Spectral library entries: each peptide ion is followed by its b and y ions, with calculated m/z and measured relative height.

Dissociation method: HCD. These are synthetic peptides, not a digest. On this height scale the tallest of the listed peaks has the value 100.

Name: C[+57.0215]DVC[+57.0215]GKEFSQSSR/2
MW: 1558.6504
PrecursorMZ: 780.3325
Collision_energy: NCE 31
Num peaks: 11
175.119 34 y1
276.065 91 b2
349.183 24 y3
375.133 63 b3
564.274 24 y5
593.269 59 y10^2+
642.804 59 y11^2+
711.342 59 y6
840.385 77 y7
1025.501 100 y9
1185.532 96 y10

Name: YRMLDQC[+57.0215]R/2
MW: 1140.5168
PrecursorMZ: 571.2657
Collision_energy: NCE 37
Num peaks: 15
175.119 30 y1
320.172 18 b2
335.150 6 y2
340.165 2 b5^2+
404.195 1 b6^2+
451.212 7 b3
463.208 90 y3
489.734 7 y7^2+
564.296 15 b4
578.235 24 y4
679.323 100 b5
691.319 28 y5
807.382 21 b6
822.360 62 y6
967.412 5 b7

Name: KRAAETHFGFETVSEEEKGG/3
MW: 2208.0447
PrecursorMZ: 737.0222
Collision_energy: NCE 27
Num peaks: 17
261.156 3 y3
390.198 2 y4
397.717 6 b7^2+
471.251 4 b8^2+
499.762 2 b9^2+
556.320 3 b5
573.296 3 b10^2+
637.817 6 b11^2+
688.341 6 b12^2+
735.316 3 y7
737.875 100 b13^2+
781.392 2 b14^2+
794.427 3 b7
910.434 4 b16^2+
935.432 2 y9
974.955 6 b17^2+
1268.564 2 y12

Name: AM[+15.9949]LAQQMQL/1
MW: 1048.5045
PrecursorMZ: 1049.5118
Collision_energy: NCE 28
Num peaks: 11
219.080 41 b2
260.160 16 y2
332.164 86 b3
391.201 15 y3
403.201 76 b4
519.260 22 y4
531.260 52 b5
647.318 26 y5
659.318 100 b6
790.359 86 b7
918.417 17 b8

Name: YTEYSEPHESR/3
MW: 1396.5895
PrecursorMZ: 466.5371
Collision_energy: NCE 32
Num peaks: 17
175.119 18 y1
262.151 13 y2
264.630 13 y4^2+
265.118 34 b2
313.156 51 y5^2+
377.678 2 y6^2+
391.194 14 y3
394.161 7 b3
421.194 11 y7^2+
502.725 20 y8^2+
528.253 16 y4
567.247 7 y9^2+
617.770 4 y10^2+
625.305 100 y5
754.348 12 y6
841.380 39 y7
1004.443 16 y8

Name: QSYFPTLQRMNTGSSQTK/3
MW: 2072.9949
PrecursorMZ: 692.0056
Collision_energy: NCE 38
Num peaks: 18
147.113 62 y1
216.098 52 b2
248.160 84 y2
376.219 6 y3
379.161 36 b3
463.251 17 y4
550.283 14 y5
607.305 14 y6
619.301 7 y11^2+
675.843 24 y12^2+
708.352 21 y7
726.367 36 y13^2+
774.894 100 y14^2+
822.395 13 y8
848.428 19 y15^2+
953.436 5 y9
1109.537 5 y10
1548.780 6 y14